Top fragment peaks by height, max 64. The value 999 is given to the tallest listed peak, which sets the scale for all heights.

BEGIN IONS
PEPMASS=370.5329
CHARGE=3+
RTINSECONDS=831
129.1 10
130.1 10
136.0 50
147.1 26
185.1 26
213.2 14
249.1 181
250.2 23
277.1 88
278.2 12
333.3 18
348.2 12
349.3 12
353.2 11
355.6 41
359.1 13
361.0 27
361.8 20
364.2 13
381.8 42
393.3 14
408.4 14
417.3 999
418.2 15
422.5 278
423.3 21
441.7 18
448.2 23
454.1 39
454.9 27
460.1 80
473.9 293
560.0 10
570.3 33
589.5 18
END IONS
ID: YLAGEKDSVK
Confidence: confident, 99%
Modifications: none; Formula: C49H80N12O17; Mass error: +0.4 ppm; Explained intensity: 65%; Cleavages seen: 5 of 9; Residues whose order the peaks leave open: G4-K6, D7-V9
Peaks accounted for: {"147.1": "y1", "448.2": "y4", "381.8": "y7++", "417.3": "y8++", "473.9": "y9++", "277.1": "b2", "249.1": "a2"}

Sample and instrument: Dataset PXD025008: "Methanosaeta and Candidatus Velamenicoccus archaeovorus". Conditions of this sample: run type: fraction series; organism: Methanosaeta and Candidatus Velamenicoccus archaeovorus (enrichment culture); material: cells; medium: methanogenic medium with limonene as carbon source; fraction: gel slice 10. The digesting enzyme was trypsin. MS2 spectra: CID, acquired on LTQ Orbitrap Velos. Fragment tolerance: 0.5 m/z.